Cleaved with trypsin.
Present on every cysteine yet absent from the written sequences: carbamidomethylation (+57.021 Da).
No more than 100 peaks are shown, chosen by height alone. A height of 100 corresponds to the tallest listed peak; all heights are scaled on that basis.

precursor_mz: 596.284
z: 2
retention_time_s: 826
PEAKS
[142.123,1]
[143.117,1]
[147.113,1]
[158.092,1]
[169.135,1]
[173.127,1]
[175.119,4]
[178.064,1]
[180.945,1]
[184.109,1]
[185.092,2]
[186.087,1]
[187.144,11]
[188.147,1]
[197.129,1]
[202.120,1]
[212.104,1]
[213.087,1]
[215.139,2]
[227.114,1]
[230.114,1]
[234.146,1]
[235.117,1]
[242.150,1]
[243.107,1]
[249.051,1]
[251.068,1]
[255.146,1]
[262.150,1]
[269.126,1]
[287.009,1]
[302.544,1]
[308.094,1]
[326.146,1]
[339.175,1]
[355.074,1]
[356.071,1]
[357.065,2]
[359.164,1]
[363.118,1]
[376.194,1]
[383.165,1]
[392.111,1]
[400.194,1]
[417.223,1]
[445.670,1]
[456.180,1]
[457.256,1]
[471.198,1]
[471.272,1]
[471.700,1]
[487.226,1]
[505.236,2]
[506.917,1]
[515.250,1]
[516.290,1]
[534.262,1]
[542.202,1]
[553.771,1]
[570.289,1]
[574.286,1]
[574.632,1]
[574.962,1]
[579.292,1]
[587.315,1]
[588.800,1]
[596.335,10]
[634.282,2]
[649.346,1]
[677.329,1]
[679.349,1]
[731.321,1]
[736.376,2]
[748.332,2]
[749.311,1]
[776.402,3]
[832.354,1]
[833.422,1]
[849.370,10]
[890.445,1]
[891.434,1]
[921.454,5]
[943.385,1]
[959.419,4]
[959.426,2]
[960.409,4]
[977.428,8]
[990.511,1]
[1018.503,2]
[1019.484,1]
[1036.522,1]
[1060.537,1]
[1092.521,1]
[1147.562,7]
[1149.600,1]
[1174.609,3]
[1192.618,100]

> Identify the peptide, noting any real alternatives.
TLQTNEENSR (prob. 0.99)

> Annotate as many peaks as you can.
  158.092 y1-NH3+
  175.119 y1+
  187.144 a2+
  188.147 a2+ M+1
  197.129 b2-H2O+
  215.139 b2+
  262.150 y2+
  359.164 y3-NH3+
  376.194 y3+
  487.226 y4-H2O+
  505.236 y4+
  634.282 y5+
  849.370 y7+
  959.419 y8-H2O+
  960.409 y8-NH3+
  977.428 y8+

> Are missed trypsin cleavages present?
No site was missed.

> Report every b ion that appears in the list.
b2.

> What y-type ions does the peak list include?
y1, y2, y3, y4, y5, y7 and y8.

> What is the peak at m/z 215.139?
Identity of m/z 215.139: b2+ - the first 2 residues (TL), charge 1+.